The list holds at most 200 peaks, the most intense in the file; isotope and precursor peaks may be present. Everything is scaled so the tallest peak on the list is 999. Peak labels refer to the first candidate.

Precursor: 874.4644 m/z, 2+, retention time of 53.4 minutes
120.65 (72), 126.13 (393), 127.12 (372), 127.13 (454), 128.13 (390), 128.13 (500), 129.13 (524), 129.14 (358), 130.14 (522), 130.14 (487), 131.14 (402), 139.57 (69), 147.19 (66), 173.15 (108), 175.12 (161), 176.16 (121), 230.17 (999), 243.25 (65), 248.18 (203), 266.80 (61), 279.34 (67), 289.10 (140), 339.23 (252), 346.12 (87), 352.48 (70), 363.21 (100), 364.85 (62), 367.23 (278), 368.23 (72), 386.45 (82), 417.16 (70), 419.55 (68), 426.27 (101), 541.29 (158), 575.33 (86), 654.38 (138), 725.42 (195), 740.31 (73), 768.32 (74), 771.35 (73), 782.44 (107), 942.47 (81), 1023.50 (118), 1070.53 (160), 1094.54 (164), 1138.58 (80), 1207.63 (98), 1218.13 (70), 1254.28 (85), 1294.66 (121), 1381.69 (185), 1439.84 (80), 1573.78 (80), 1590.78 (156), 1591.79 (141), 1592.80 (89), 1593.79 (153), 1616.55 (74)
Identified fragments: 175.12 = y1 +R, 1023.50 = y8, 1094.54 = y9 +A, 1207.63 = y10 +L, 1294.66 = y11 +S, 1381.69 = y12 +S, 367.23 = b1 +(+229.16)-H, 541.29 = b3 +SS, 654.38 = b4 +L, 725.42 = b5 +A, 782.44 = b6 +G, 942.47 = b7 +C(+57.02), 1070.53 = b8 +Q, 339.23 = a1, 426.27 = a2, 289.10 = int. C(+57.02)Q, 346.12 = int. GC(+57.02)Q, 417.16 = int. AGC(+57.02)Q, 230.17 = tag ion, 126.13 = reporter, 127.12 = reporter, 127.13 = reporter, 128.13 = reporter, 128.13 = reporter, 129.13 = reporter, 129.14 = reporter, 130.14 = reporter, 130.14 = reporter, 131.14 = reporter, 368.23 = b1 M+1
Rank 1: (+229.16)-HSSLAGC(+57.02)QIINYR
How sure: almost certain, 99%
PTMs: a TMT 6/10/11-plex tag on the N-terminus and carbamidomethylation on C7
Monoisotopic mass: 1746.9038 Da
Precursor error: +6.0 ppm
Residues whose order the peaks leave open: I9-Y12

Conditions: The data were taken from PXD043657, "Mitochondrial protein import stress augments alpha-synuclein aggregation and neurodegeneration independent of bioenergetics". The sample is from Mus musculus. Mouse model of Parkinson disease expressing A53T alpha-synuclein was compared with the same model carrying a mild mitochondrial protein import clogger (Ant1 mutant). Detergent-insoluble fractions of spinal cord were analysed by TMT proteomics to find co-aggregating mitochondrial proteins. Sample details: material: spinal cord, Triton X-100 insoluble fraction; extract: 0.5% Triton X-100 insoluble fraction. The peptides come from proteins digested with trypsin. What were the spectra measured on? Orbitrap Fusion Lumos.